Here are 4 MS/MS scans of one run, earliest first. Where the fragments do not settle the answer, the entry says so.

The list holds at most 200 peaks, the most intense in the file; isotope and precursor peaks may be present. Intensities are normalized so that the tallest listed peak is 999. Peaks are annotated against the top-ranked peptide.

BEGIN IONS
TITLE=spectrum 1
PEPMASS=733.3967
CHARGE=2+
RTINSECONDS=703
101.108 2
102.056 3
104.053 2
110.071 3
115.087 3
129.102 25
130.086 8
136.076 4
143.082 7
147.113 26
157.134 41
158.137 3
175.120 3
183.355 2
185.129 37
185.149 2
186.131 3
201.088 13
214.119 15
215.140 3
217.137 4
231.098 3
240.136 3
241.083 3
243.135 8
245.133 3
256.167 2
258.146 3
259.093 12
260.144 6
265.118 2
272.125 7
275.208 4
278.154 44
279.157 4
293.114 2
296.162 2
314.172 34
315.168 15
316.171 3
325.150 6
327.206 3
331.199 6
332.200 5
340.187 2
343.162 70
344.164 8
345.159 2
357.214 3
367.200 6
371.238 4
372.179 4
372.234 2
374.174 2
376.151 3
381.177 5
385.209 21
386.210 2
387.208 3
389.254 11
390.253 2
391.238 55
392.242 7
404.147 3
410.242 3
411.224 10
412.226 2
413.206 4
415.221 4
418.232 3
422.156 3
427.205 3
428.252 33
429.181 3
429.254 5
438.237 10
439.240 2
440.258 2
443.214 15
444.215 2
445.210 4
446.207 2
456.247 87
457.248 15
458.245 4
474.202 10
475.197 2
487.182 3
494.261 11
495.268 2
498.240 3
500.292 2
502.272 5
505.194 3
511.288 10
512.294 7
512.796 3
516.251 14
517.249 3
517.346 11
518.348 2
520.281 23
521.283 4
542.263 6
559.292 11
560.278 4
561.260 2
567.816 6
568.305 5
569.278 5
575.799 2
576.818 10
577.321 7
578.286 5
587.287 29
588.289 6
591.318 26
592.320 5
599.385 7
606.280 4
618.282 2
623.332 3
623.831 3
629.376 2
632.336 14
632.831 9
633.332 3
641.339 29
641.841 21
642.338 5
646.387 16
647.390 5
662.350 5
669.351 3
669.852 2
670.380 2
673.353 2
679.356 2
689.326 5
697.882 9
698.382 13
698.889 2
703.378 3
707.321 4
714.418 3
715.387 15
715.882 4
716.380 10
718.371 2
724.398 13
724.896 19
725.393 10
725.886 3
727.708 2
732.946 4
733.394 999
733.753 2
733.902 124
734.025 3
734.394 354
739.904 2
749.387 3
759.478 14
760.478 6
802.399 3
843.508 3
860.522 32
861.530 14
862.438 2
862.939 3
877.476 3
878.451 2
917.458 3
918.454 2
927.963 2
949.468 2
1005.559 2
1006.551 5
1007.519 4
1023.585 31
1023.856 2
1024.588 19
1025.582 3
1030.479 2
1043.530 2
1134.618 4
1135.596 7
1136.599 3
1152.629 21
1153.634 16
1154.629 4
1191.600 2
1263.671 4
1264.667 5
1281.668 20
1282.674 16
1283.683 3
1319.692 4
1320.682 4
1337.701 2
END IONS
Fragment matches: 147.113 is y1, 275.208 is y2, 389.254 is y3, 517.346 is y4, 646.387 is y5, 759.478 is y6, 860.522 is y7, 1023.585 is y8, 1152.629 is y9, 576.818 is y9^2, 1281.668 is y10, 641.339 is y10^2, 697.882 is y11^2, 185.129 is b2, 314.172 is b3, 443.214 is b4, 606.280 is b5, 707.321 is b6, 1191.600 is b10, 1319.692 is b11, 129.102 is y1-18, 130.086 is y1-17, 371.238 is y6-18^2, 1006.551 is y8-17, 1134.618 is y9-18, 1135.596 is y9-17, 567.816 is y9-18^2, 568.305 is y9-17^2, 1263.671 is y10-18, 632.336 is y10-18^2, 296.162 is b3-18, 802.399 is b7-18, 157.134 is a2, 415.221 is a4, 578.286 is a5, 724.398 is prec-18^2, 215.140 is internal TI, 231.098 is internal EE-28, 240.136 is internal EK-18, 241.083 is internal EE-18, 243.135 is internal LE, 258.146 is internal EK, 259.093 is internal EE, 265.118 is internal YT, 293.114 is internal EY, 372.179 is internal LEE, 404.147 is internal EEY-18, 422.156 is internal EEY, 101.108 is K immonium, 102.056 is E immonium, 136.076 is Y immonium, 158.137 is a2 13C, 186.131 is b2 13C, 444.215 is b4 13C, 518.348 is y4 13C, 577.321 is y9^2 13C, 641.841 is y10^2 13C, 642.338 is y10^2 13C2, 647.390 is y5 13C, 698.382 is y11^2 13C, 698.889 is y11^2 13C2, 724.896 is prec-18^2 13C, 725.393 is prec-18^2 13C2, 760.478 is y6 13C, 861.530 is y7 13C, 1024.588 is y8 13C, 1025.582 is y8 13C2, 1136.599 is y9-17 13C, 1153.634 is y9 13C, 1154.629 is y9 13C2, 1264.667 is y10-18 13C, 1282.674 is y10 13C, 1283.683 is y10 13C2
Peptide: ALEEYTIEKNKK
Assignment confidence: probable, 90%
PTMs: none
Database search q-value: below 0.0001
Protein: Solute-binding protein/glutamate receptor:ATP/GTP-binding site motif A (P-loop):GTP-binding protein, HSR1-related:GTP-binding (MMP1334, Q6LXL6)

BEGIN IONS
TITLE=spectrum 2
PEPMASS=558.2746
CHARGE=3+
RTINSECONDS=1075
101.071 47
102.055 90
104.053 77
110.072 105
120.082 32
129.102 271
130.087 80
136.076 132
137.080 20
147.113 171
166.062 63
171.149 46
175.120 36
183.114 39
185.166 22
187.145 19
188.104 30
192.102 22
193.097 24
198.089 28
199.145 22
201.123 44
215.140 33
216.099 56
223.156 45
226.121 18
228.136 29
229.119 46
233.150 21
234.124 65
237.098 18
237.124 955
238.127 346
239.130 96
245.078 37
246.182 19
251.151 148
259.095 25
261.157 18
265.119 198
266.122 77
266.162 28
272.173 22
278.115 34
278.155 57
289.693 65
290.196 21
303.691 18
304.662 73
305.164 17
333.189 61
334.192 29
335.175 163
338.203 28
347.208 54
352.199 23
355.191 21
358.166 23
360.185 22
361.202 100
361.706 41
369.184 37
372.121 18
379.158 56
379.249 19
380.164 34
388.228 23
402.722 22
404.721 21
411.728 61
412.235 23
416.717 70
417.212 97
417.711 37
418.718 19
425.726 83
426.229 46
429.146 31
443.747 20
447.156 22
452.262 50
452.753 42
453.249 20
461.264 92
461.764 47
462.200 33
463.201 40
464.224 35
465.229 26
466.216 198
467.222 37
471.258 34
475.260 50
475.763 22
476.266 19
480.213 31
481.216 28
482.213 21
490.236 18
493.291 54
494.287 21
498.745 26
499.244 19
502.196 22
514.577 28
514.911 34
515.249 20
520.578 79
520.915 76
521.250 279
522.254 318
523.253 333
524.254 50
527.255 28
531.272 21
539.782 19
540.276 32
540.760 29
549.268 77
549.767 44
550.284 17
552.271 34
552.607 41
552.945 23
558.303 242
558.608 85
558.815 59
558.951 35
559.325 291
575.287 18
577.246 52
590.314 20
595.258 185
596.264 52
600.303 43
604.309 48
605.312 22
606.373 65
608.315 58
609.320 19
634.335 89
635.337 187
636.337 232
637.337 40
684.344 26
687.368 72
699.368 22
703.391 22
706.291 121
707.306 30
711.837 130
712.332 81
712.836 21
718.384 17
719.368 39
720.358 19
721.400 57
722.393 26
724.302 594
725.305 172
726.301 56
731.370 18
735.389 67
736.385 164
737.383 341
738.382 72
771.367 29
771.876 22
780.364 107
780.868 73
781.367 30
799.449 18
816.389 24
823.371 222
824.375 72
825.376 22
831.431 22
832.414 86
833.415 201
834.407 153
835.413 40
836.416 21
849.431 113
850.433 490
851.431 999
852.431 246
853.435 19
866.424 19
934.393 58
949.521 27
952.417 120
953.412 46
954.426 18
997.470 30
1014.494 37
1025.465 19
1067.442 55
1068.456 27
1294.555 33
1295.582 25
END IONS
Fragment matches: 147.113 is y1, 278.155 is y2, 335.175 is y3, 466.216 is y4, 595.258 is y5, 724.302 is y6, 823.371 is y7, 952.417 is y8, 1067.442 is y9, 711.837 is y12^2, 780.364 is y13^2, 520.578 is y13^3, 251.151 is b2, 379.249 is b3, 493.291 is b4, 606.373 is b5, 303.691 is b5^2, 721.400 is b6, 361.202 is b6^2, 425.726 is b7^2, 475.260 is b8^2, 539.782 is b9^2, 129.102 is y1-18, 130.087 is y1-17, 577.246 is y5-18, 706.291 is y6-18, 771.367 is y13-18^2, 703.391 is b6-18, 352.199 is b6-18^2, 833.415 is b7-17, 416.717 is b7-18^2, 417.212 is b7-17^2, 531.272 is b9-17^2, 223.156 is a2, 552.271 is prec-18^3, 447.156 is internal EEMG, 471.258 is internal KNLD, 102.055 is E immonium, 104.053 is M immonium, 110.072 is H immonium, 361.706 is b6^2 13C, 417.711 is b7-17^2 13C, 426.229 is b7^2 13C, 467.222 is y4 13C, 475.763 is b8^2 13C, 476.266 is b8^2 13C2, 520.915 is y13^3 13C, 552.607 is prec-18^3 13C, 552.945 is prec-18^3 13C2, 596.264 is y5 13C, 712.332 is y12^2 13C, 712.836 is y12^2 13C2, 725.305 is y6 13C, 780.868 is y13^2 13C, 781.367 is y13^2 13C2, 824.375 is y7 13C, 825.376 is y7 13C2, 953.412 is y8 13C
Peptide: LHKNLDEVEEMGMK
Assignment confidence: secure, 99%
PTMs: none
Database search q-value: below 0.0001
Protein: 2-oxosuberate synthase, first step (aksA, Q6M0W5)
Probable second peptide in the scan: TYNTLGMGTR (2+), giving 175.120 is y1, 265.119 is b2, 333.189 is y3, 480.213 is b4, 521.250 is y5, 634.335 is y6, 849.431 is y8

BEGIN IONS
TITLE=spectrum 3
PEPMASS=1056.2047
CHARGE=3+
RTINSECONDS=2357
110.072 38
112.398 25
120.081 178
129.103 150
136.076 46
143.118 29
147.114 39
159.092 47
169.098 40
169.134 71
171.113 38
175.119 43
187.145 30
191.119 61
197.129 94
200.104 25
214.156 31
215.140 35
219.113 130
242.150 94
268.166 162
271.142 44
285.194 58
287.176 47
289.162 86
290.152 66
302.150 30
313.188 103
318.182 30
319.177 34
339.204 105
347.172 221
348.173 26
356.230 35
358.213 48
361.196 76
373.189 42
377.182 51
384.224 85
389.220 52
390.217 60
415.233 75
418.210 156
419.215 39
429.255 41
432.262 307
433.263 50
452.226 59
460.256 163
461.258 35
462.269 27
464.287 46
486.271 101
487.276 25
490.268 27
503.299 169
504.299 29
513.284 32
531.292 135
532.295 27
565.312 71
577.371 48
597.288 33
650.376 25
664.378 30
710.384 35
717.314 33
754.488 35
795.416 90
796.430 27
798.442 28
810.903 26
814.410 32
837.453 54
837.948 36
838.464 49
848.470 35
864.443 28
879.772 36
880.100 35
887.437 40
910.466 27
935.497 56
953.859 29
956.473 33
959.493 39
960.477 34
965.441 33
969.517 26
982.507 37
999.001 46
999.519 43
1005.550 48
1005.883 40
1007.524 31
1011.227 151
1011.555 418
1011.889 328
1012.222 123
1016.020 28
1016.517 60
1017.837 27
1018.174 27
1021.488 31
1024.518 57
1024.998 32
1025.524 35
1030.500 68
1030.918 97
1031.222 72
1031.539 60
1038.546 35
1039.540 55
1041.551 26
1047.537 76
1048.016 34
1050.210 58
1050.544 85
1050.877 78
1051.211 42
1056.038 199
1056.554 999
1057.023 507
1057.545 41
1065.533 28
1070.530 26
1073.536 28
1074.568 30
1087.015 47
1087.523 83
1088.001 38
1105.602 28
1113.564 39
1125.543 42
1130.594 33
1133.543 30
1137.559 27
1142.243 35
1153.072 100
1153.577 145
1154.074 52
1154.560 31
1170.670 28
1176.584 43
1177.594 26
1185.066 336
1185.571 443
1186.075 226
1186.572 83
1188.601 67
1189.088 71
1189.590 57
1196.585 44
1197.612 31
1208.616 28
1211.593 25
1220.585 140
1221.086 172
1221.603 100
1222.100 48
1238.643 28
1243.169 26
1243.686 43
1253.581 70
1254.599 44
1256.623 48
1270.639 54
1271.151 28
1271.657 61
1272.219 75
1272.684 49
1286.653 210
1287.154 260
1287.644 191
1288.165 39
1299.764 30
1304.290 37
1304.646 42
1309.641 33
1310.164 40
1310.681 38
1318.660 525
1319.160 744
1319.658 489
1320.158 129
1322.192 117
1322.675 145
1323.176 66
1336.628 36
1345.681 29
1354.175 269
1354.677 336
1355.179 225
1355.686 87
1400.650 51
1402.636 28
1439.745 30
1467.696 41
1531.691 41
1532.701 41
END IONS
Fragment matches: 175.119 is y1, 289.162 is y3, 452.226 is y4, 565.312 is y5, 664.378 is y6, 795.416 is y7, 1125.543 is y10, 1196.585 is y11, 1253.581 is y12, 1400.650 is y13, 1531.691 is y14, 1087.015 is y20^2, 1185.066 is y22^2, 1220.585 is y23^2, 1318.660 is y25^2, 1354.175 is y26^2, 219.113 is b2, 290.152 is b3, 347.172 is b4, 460.256 is b5, 531.292 is b6, 798.442 is b9, 1439.745 is b28^2, 1336.628 is y13-64, 1153.072 is y22-64^2, 1211.593 is y23-18^2, 1286.653 is y25-64^2, 1309.641 is y25-18^2, 1310.164 is y25-17^2, 1345.681 is y26-17^2, 513.284 is b6-18, 191.119 is a2, 319.177 is a4, 432.262 is a5, 503.299 is a6, 1050.210 is prec-18^3, 200.104 is internal AAG, 242.150 is internal AGI, 268.166 is internal APV, 313.188 is internal AAGI, 339.204 is internal GIAP, 464.287 is internal PVAPV, 577.371 is internal PVAPVI, 597.288 is internal PVIGDD, 120.081 is F immonium, 136.076 is Y immonium, 348.173 is b4 13C, 433.263 is a5 13C, 461.258 is b5 13C, 504.299 is a6 13C, 532.295 is b6 13C, 1050.544 is prec-18^3 13C, 1050.877 is prec-18^3 13C2, 1051.211 is prec-18^3 13C3, 1087.523 is y20^2 13C, 1153.577 is y22-64^2 13C, 1154.074 is y22-64^2 13C2, 1185.571 is y22^2 13C, 1186.075 is y22^2 13C2, 1186.572 is y22^2 13C3, 1221.086 is y23^2 13C, 1287.154 is y25-64^2 13C, 1319.160 is y25^2 13C, 1319.658 is y25^2 13C2, 1320.158 is y25^2 13C3, 1354.677 is y26^2 13C, 1355.179 is y26^2 13C2, 1355.686 is y26^2 13C3, 1532.701 is y14 13C
Peptide: FAAGIAPVAPVIGDDLKMM(ox)GATNDMVLYGGR
Assignment confidence: favoured, 80%
Competing matches: FAAGIAPVAPVIGDDLKM(ox)MGATNDMVLYGGR, outside chance, 20%
Protein: Methenyltetrahydromethanopterin cyclohydrolase (mch, Q6LY02)

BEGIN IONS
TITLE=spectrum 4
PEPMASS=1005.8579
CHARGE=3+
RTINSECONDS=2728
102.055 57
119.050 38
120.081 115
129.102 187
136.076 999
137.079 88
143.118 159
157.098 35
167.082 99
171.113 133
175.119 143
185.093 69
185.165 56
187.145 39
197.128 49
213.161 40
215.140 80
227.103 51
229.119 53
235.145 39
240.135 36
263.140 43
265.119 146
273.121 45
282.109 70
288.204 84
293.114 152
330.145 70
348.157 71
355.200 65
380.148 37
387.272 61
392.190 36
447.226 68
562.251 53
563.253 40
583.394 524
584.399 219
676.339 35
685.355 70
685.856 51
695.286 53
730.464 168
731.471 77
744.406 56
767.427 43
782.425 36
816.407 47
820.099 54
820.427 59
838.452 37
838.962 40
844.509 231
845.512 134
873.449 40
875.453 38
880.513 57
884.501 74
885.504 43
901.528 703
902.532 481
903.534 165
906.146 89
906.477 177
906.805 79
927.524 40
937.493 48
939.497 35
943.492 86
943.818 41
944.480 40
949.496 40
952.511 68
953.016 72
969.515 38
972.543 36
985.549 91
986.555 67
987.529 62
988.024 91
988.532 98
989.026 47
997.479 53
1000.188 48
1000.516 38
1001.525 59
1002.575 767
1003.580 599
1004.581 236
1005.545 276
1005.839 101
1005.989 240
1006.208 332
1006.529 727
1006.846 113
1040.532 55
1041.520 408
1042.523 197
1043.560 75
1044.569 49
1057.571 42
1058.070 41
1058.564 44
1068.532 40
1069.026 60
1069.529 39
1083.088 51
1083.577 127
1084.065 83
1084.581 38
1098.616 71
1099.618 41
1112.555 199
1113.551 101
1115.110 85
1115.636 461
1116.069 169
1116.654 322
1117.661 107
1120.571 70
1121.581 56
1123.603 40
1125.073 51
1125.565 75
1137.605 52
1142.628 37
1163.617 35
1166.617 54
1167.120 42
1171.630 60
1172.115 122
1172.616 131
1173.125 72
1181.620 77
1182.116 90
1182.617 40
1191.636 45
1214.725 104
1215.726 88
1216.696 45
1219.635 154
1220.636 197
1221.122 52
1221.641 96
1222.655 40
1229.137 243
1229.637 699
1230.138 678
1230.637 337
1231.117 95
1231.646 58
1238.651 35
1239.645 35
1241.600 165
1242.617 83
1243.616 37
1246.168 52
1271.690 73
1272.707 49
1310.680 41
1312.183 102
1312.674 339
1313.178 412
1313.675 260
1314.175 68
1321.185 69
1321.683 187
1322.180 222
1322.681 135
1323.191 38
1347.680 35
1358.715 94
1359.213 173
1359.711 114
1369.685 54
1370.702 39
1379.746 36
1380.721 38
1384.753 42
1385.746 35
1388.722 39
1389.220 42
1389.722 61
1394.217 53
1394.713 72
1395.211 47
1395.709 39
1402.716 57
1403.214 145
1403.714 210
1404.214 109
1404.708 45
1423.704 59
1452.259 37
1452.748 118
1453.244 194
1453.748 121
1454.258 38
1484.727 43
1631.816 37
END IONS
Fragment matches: 175.119 is y1, 944.480 is y7, 1041.520 is y8, 1112.555 is y9, 1241.600 is y10, 1369.685 is y11, 685.355 is y11^2, 1484.727 is y12, 1631.816 is y13, 816.407 is y13^2, 1068.532 is y17^2, 1125.073 is y18^2, 1181.620 is y19^2, 1358.715 is y22^2, 906.146 is y22^3, 171.113 is b2, 767.427 is b7, 880.513 is b8, 1043.560 is b9, 1142.628 is b10, 1271.690 is b11, 1384.753 is b12, 952.511 is b16^2, 988.024 is b17^2, 1137.605 is b20^2, 1347.680 is b23^2, 676.339 is y11-18^2, 1116.069 is y18-18^2, 943.492 is b16-18^2, 143.118 is a2, 1000.188 is prec-17^3, 355.200 is internal PEK, 102.055 is E immonium, 120.081 is F immonium, 136.076 is Y immonium, 137.079 is Y immonium 13C, 685.856 is y11^2 13C, 906.477 is y22^3 13C, 906.805 is y22^3 13C2, 953.016 is b16^2 13C, 988.532 is b17^2 13C, 989.026 is b17^2 13C2, 1000.516 is prec-17^3 13C, 1042.523 is y8 13C, 1044.569 is b9 13C, 1069.026 is y17^2 13C, 1069.529 is y17^2 13C2, 1113.551 is y9 13C, 1125.565 is y18^2 13C, 1182.116 is y19^2 13C, 1182.617 is y19^2 13C2, 1359.213 is y22^2 13C, 1359.711 is y22^2 13C2, 1385.746 is b12 13C
Peptide: GIEPEKLLYVEIFDKEAPTTAWYFR
Assignment confidence: secure, 99%
PTMs: none
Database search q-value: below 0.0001
Protein: UPF0288 protein MMP0154 (MMP0154, Q6M0W4)
Probable second peptide in the scan: YESSIDGLVRVPAKDQLELDIDPSYVITGNFPVVIR (4+), giving 288.204 is y2, 293.114 is b2, 380.148 is b3, 387.272 is y3, 583.394 is y5, 730.464 is y6, 844.509 is y7, 901.528 is y8, 1002.575 is y9, 1120.571 is b10, 1214.725 is y11, 1219.635 is b11

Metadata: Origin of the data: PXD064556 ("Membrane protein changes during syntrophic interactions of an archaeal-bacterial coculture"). Species listed for the study: Nitratidesulfovibrio vulgaris str. Hildenborough and Methanococcus maripaludis S2. Recorded for this sample: treatment: monoculture; material: whole cells; medium: CCMA medium, anaerobic, 37 °C; time: stationary phase. Proteolysis was carried out with trypsin. Mass spectrometer Orbitrap Exploris 480, fragmentation HCD.